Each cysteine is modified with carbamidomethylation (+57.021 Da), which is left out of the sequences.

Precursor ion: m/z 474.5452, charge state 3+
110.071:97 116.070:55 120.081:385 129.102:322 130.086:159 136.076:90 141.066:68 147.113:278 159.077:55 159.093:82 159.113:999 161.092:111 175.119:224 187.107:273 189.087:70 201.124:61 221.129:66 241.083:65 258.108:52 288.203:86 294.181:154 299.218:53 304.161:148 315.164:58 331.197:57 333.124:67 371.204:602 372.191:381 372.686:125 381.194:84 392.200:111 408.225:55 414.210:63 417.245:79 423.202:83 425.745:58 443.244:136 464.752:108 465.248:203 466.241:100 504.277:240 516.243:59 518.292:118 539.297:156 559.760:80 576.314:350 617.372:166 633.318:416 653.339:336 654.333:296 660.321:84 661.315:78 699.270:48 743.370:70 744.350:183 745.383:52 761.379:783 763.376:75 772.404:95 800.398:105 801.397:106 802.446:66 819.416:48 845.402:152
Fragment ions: 175.12 [y1], 466.24 [y4], 660.32 [y6], 845.40 [y8], 423.20 [y8^2], 516.24 [y9^2], 559.76 [y10^2], 189.09 [b2], 161.09 [a2], 110.07 [Imm-H], 136.08 [Imm-Y], 159.09 [Imm-W]
Leading candidate: TSDSWGQGHYGAR
Est. probability: 90%
Competing matches: -
Elemental formula: C60H84N20O21
Mass error: +1.3 ppm
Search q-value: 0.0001
Observed mass: 1420.614 Da

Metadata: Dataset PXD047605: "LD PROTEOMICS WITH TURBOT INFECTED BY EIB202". Source organism: Scophthalmus maximus. The enzyme used for digestion was trypsin. MS2 spectra: HCD, acquired on Q Exactive HF.